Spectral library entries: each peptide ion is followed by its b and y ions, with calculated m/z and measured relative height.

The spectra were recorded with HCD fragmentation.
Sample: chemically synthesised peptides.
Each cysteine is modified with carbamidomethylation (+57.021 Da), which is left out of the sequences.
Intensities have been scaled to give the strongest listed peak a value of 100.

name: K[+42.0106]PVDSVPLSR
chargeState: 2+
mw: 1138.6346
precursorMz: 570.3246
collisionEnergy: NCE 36
mzs: [175.119,262.151,268.166,367.234,375.235,472.288,482.261,485.272,569.293,571.356,658.388,668.361,773.415,872.484,969.536]
intensities: [11,4,20,35,2,60,6,22,3,11,63,2,100,63,76]
assignment: ["y1","y2","b2","b3","y3","y4","b4","y9++","b5","y5","y6","b6","y7","y8","y9"]

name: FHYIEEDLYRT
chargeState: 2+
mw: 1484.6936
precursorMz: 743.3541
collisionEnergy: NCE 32
mzs: [276.167,285.135,439.230,448.198,552.314,561.282,667.341,669.820,690.325,796.384,925.426,934.394,1038.510,1201.573]
intensities: [2,100,3,40,15,3,6,17,1,9,18,1,30,58]
assignment: ["y2","b2","y3","b3","y4","b4","y5","y10++","b5","y6","y7","b7","y8","y9"]

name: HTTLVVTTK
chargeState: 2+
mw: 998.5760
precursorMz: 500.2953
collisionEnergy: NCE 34
mzs: [147.113,239.114,248.160,349.208,376.719,448.277,453.246,547.345,552.314,651.382,660.429,752.430,761.477,853.478,862.524]
intensities: [100,96,83,79,3,43,34,18,70,23,10,7,46,10,44]
assignment: ["y1","b2","y2","y3","b7++","y4","b4","y5","b5","b6","y6","b7","y7","b8","y8"]

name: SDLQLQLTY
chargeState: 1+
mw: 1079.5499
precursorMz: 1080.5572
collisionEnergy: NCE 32
mzs: [182.081,203.066,283.129,316.150,396.213,444.209,524.271,557.293,637.356,685.352,798.436,899.483]
intensities: [5,11,16,64,5,100,5,80,2,27,18,3]
assignment: ["y1","b2","y2","b3","y3","b4","y4","b5","y5","b6","b7","b8"]

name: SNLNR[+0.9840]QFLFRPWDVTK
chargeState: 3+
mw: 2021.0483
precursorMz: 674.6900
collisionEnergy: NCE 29
mzs: [147.113,202.082,248.160,315.166,347.229,581.324,654.859,718.888,745.388,797.430,838.421,854.452,910.994]
intensities: [13,100,11,20,21,13,45,46,9,25,8,76,26]
assignment: ["y1","b2","y2","b3","y3","y9++","y10++","y11++","y6","y12++","b13++","y13++","y14++"]

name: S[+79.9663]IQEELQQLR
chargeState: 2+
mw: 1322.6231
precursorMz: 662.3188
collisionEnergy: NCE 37
mzs: [175.119,281.090,288.203,409.148,416.262,544.320,657.404,786.447,915.489,1043.548,1156.632]
intensities: [27,2,16,2,27,41,46,58,100,35,2]
assignment: ["y1","b2","y2","b3","y3","y4","y5","y6","y7","y8","y9"]

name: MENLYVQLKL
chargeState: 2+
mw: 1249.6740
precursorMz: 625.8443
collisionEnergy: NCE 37
mzs: [132.102,260.197,261.090,373.281,375.133,488.217,501.340,600.408,651.281,763.471,876.555,990.598,1119.641]
intensities: [7,73,100,28,77,13,25,31,6,25,7,13,6]
assignment: ["y1","y2","b2","y3","b3","b4","y4","y5","b5","y6","y7","y8","y9"]

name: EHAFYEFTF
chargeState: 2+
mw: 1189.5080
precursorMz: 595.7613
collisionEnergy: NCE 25
mzs: [166.086,267.109,267.134,338.146,389.164,414.202,462.698,485.214,513.222,543.245,648.278,777.320,924.389,1025.436]
intensities: [87,7,76,11,4,5,9,14,21,1,19,77,100,41]
assignment: ["y1","b2","y2","b3","b6++","y3","b7++","b4","b8++","y4","b5","b6","b7","b8"]

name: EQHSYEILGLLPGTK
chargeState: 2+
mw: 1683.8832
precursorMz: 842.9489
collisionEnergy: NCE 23
mzs: [258.108,305.182,395.167,402.235,482.199,515.319,628.403,645.263,685.424,714.398,769.896,774.305,778.428,798.508,887.389,911.592,1000.473,1040.635,1057.495,1170.579,1203.698,1283.663,1290.730,1427.789]
intensities: [4,3,19,80,13,17,3,6,24,100,7,10,15,17,14,13,17,17,4,24,18,38,25,7]
assignment: ["b2","y3","b3","y4","b4","y5","y6","b5","y7","y13++","b14++","b6","y14++","y8","b7","y9","b8","y10","b9","b10","y11","b11","y12","y13"]

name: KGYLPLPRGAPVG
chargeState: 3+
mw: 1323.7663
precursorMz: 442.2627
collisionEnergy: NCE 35
mzs: [186.124,280.166,349.187,462.271,463.285,491.795,527.314,559.324,575.840,653.373]
intensities: [1,3,3,18,5,5,100,4,3,3]
assignment: ["b2","b5++","b3","b4","b8++","b9++","b10++","b5","b11++","y7"]

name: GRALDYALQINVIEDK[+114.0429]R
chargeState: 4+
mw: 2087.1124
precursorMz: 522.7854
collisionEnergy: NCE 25
mzs: [175.119,209.132,338.674,374.193,387.709,417.257,430.735,437.243,447.921,494.265,494.764,513.278,532.284,550.807,551.306,608.328,614.836,657.862,661.326,671.378,676.341,706.896,747.378,774.410,788.428,860.462,873.479,987.522,988.521,1100.606,1101.605]
intensities: [2,2,6,23,5,13,11,7,7,8,14,35,16,20,22,6,31,8,69,71,51,11,100,48,2,16,14,22,23,10,6]
assignment: ["y1","y2++","b6++","b7++","y5++","y2","b8++","y6++","y10+++","y7++","b9++","b5","y3","y8++","b10++","b11++","y9++","b12++","y4","y10++","b6","y11++","b7","y5","y12++","b8","y6","y7","b9","y8","b10"]

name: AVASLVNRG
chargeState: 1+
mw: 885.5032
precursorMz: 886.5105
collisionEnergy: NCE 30
mzs: [171.113,232.140,242.150,329.182,442.266,541.334,811.478]
intensities: [13,17,23,41,84,35,100]
assignment: ["b2","y2","b3","b4","b5","b6","b8"]

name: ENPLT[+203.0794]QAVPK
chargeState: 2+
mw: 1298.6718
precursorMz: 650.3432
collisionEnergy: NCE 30
mzs: [147.113,244.093,244.166,341.146,343.234,414.271,454.230,528.800,542.330,846.457,1056.594]
intensities: [6,43,100,9,16,18,15,6,27,8,37]
assignment: ["y1","b2","y2","b3","y3","y4","b4","y8++","y5","y6","y8"]